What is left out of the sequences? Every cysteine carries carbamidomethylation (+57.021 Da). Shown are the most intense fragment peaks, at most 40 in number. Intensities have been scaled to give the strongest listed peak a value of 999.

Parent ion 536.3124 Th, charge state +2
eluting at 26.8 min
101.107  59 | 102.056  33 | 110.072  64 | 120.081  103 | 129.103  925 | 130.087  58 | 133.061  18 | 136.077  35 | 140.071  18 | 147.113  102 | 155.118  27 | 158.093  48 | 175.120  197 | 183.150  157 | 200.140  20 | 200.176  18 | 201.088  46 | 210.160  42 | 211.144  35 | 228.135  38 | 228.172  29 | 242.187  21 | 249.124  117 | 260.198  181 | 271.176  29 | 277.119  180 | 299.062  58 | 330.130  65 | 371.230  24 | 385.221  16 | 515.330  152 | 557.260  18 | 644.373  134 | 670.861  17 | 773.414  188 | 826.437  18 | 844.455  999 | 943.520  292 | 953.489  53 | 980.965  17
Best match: KVAEELNIR (prob. 99%)
Elemental formula: C46H82N14O15
Precursor error: +1.7 ppm
Matched intensity: 53%
Protein match: Competence protein ComEA helix-hairpin-helix repeat region (HMPREF9195_00859, A0AA87NN62)
Neutral mass: 1070.610 Da
Order not fixed by the main ion series: L6-I8
Matched peaks: 175.120 -> y1, 515.330 -> y4, 644.373 -> y5, 773.414 -> y6, 844.455 -> y7, 943.520 -> y8, 228.172 -> b2, 158.093 -> y1-NH3, 271.176 -> y2-NH3, 385.221 -> y3-NH3, 826.437 -> y7-H2O, 210.160 -> b2-H2O, 211.144 -> b2-NH3, 101.107 -> a1, 200.176 -> a2, 200.140 -> int. LN-CO, 201.088 -> int. AE, 228.135 -> int. LN, 330.130 -> int. AEE, 102.056 -> Imm-E

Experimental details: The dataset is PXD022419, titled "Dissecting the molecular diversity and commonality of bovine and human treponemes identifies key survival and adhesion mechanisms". Conditions of this sample: material: cell pellet. Proteolytic enzyme: trypsin. For these measurements the instrument was Q Exactive.